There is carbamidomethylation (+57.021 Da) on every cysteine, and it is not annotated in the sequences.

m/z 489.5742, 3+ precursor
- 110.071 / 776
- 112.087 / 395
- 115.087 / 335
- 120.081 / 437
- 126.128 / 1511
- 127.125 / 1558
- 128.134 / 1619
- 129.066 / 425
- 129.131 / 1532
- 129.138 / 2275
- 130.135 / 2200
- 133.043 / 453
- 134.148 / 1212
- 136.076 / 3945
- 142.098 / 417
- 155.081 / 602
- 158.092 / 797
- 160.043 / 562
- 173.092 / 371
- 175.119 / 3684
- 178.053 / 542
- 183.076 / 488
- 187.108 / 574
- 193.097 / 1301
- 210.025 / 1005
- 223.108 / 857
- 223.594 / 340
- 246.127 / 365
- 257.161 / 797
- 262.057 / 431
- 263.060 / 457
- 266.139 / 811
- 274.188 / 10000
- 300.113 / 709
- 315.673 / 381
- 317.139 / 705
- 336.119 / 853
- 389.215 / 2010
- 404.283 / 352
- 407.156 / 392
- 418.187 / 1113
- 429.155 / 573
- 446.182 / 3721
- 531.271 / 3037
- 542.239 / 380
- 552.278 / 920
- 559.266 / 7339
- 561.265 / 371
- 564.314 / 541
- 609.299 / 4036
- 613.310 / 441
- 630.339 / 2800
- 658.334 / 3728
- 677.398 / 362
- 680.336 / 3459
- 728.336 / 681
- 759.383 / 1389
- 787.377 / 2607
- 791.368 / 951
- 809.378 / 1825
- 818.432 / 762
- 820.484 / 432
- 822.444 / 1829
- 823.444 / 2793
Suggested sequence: CRELVEAGYDVR (confidence 99%)
Mods: only the fixed ones; Calculated mass: 1465.6984 Da; Share of listed intensity explained: 67%; Backbone bonds with an ion: 10 of 11; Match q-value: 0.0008; From protein: Palmitoyltransferase ZDHHC17 (Zdhhc17, Q80TN5); Protein positions: 73-84; Taxon: Mus musculus; Order not fixed by the main ion series: C1-R2
Fragment matches: 274.188 = y2, 559.266 = b4, 609.299 = y5, 136.076 = imm(Y), 658.334 = b5, 446.182 = b3, 175.119 = y1, 680.336 = y6, 531.271 = a4, 630.339 = a5, 787.377 = b6, 389.215 = y3, 809.378 = y7, 759.383 = a6, 418.187 = a3, 791.368 = y7-H2O, 552.278 = y4, 336.119 = GYD internal, 158.092 = y1-NH3, 257.161 = y2-NH3, 300.113 = b2-NH3, 317.139 = b2, 429.155 = b3-NH3, 133.043 = a1, 129.066 = AG internal, 112.087 = imm(R-NH3), 407.156 = AGYD internal, 542.239 = b4-NH3, 223.594 = b3^2

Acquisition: The study covers Acyrthosiphon pisum and Mus musculus. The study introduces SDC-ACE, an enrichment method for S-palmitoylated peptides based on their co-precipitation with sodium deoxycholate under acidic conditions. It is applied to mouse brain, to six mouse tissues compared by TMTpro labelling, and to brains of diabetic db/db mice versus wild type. The sample: material: tissue membrane protein fraction (pooled TMT mix of six tissues); tmt channels: kidney, heart, brain, liver, brown adipose tissue, white adipose tissue (2 replicates each), tissue mixture; extract: SDC-ACE enriched de-palmitoylated peptides; method: TMTpro labelling, high pH RP fractionation, Orbitrap Exploris 480, HCD; fraction: high pH fraction 02. Digested with trypsin. Fragmented by HCD.